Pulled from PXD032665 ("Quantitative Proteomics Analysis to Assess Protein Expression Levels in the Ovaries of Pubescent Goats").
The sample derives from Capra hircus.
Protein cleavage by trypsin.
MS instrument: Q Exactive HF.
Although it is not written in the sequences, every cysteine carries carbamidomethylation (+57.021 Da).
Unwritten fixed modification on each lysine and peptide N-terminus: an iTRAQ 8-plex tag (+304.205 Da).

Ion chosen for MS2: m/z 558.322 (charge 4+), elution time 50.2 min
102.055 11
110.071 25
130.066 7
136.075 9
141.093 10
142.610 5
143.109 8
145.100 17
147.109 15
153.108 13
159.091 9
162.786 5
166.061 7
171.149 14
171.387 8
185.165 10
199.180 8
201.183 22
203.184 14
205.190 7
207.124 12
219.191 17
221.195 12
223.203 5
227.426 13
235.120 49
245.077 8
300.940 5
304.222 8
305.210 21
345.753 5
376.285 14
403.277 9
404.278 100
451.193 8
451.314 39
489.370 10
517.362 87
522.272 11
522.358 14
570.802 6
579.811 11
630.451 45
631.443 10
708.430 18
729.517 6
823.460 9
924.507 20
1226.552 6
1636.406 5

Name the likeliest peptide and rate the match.
1. VLLVVDEPHTDWAK 99%

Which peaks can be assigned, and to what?
102.06 -> imm E, 110.07 -> imm H, 159.09 -> imm W, 207.12 -> internal-PH-CO, 235.12 -> internal-PH, 245.08 -> internal-DE, 305.21 -> cleaved tag, 376.29 -> a1, 404.28 -> b1, 451.19 -> internal-PHTD, 451.31 -> y1, 489.37 -> a2, 517.36 -> b2, 522.36 -> y2, 570.80 -> y7-H2O^2, 579.81 -> y7^2, 630.45 -> b3, 708.43 -> y3, 729.52 -> b4, 823.46 -> y4, 924.51 -> y5

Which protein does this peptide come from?
Synapsin-2 (SYN2, A0A452G0M0), residues 118 to 131 (other genes whose proteins hold it: 2).